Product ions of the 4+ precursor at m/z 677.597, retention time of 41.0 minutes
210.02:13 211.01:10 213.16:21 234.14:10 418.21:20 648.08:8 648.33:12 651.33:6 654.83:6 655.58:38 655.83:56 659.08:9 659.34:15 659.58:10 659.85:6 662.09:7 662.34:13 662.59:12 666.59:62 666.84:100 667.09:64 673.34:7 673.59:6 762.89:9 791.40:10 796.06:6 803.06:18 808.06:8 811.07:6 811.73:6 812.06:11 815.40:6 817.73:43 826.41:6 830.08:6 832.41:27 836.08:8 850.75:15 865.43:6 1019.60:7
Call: no confident match
Measured neutral mass: 2706.359 Da

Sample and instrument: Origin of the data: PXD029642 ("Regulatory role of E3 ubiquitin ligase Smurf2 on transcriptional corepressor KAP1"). Sample: Homo sapiens. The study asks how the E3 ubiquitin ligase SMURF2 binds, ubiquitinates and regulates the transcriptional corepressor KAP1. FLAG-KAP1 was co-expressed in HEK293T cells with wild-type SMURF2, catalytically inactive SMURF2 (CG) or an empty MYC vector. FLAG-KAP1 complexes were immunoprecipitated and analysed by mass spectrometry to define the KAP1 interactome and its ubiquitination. Experimental condition: strain: HEK293T; material: cells; genotype: FLAG-KAP1 overexpression. Proteins were subjected to digestion with trypsin. Spectra from Q Exactive, fragmentation method HCD.